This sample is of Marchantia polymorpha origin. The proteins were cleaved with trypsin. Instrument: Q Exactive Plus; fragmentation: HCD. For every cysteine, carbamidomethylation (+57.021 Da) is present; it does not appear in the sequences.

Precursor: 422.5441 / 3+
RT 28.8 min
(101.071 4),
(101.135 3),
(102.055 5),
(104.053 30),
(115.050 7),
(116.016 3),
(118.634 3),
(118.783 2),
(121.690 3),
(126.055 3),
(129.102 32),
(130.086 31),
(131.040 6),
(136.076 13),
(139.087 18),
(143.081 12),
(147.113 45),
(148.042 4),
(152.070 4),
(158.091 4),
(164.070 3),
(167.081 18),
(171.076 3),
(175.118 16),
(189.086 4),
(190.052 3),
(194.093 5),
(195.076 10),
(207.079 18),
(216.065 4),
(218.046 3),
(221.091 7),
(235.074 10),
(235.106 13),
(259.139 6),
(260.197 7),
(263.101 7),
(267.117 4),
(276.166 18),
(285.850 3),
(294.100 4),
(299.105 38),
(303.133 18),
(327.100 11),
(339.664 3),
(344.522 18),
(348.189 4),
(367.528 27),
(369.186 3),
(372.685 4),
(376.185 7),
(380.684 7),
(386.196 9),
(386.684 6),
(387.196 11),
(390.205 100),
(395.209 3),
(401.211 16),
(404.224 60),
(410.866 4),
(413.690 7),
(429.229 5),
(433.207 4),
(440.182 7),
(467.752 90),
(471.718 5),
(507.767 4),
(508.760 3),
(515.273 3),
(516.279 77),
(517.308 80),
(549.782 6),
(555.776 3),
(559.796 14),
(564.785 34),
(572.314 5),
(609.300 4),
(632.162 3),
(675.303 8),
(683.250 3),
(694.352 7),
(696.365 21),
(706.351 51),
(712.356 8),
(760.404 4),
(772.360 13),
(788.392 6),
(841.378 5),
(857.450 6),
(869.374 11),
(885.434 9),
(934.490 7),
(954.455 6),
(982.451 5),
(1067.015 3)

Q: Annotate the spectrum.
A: 102.055 immonium E | 104.053 immonium M | 129.102 y(1)-H2O | 130.086 y(1)-NH3 | 136.076 immonium Y | 147.113 y(1) | 171.076 b(2)-CH4SO | 207.079 a(2) | 235.074 b(2) | 260.197 y(2) | 344.522 y(8)+++ | 401.211 prec-CH4SO+++ | 467.752 y(7)++ | 507.767 y(8)-NH3++ | 516.279 y(8)++ | 559.796 y(9)++ | 609.300 internal PPREE | 675.303 internal PREEY | 772.360 internal PPREEY | 788.392 internal PREEYI | 934.490 y(7)

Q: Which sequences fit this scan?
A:
1. M(ox)SPPREEYIK (fairly confident)